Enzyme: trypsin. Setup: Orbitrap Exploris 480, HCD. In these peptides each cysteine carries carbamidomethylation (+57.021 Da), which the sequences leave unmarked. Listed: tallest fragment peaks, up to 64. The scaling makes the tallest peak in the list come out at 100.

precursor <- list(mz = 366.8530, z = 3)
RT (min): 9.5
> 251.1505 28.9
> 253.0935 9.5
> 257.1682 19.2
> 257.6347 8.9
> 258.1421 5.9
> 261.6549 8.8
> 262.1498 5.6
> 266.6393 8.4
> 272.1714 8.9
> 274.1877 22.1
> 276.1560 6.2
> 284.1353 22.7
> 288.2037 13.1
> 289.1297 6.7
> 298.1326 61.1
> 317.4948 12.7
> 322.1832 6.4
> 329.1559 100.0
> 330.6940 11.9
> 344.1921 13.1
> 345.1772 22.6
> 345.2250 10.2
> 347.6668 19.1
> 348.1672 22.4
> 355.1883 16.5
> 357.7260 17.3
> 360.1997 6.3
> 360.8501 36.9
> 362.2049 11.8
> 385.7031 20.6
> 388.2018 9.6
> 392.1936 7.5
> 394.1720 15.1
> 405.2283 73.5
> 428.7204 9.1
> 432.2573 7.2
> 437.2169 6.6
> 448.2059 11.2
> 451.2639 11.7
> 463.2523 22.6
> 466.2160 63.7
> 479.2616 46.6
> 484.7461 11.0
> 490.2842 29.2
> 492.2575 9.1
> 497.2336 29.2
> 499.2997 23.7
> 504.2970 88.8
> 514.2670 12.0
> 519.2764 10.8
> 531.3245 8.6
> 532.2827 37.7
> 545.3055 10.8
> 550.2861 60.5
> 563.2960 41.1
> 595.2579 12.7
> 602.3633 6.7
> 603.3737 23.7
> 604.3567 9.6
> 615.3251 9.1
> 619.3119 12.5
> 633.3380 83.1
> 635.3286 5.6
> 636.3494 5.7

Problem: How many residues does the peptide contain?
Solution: 9 residues long.

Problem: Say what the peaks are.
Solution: y(2) +VR 274.1877; y(3) +M 405.2283; y(4) +V 504.2970; y(5) +E 633.3380; y(6)^2 +H 385.7031; b(3) +RGN[Deamidated] 329.1559; b(4) +H 466.2160; b(5) +E 595.2579; b(5)^2 298.1326; b(6)^2 +V 347.6668; y(3)-17 388.2018; y(5)-18 615.3251; b(4)-18 448.2059; b(5)-18^2 289.1297; p-18^3 360.8501; int(N[Deamidated]H) 253.0935

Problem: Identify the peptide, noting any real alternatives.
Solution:
  RGN[Deamidated]HEVMVR: very strong

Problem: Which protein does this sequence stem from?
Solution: Aconitate hydratase (acnA, A0A7Y4IGI1), residues 728 to 736; number of other genes with the same peptide: 1.